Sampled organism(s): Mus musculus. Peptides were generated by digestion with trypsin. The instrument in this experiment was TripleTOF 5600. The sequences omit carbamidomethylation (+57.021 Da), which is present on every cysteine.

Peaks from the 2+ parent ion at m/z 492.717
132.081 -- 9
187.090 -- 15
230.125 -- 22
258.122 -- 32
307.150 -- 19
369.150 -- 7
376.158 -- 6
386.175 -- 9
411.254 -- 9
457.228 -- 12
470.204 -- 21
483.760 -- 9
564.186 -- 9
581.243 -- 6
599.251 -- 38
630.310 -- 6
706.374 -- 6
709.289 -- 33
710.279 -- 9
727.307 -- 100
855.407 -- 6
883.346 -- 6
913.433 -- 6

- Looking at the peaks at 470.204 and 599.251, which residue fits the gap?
  The peaks are 129.047 apart, matching glutamate (E) with residue mass 129.043.

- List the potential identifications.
  AWQEYCK (confidence 0.85)

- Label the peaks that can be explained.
  a2 (230.13) | b2 (258.12) | b3-NH3 (369.15) | b3 (386.18) | y3 (470.20) | y4-H2O (581.24) | y4 (599.25) | y5-H2O (709.29) | y5-NH3 (710.28) | y5 (727.31)

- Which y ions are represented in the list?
  y3, y4 and y5.

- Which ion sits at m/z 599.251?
  The annotation at m/z 599.251 is y4, which stands for the last 4 residues (EYCK), charge 1+.

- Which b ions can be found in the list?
  b2 and b3.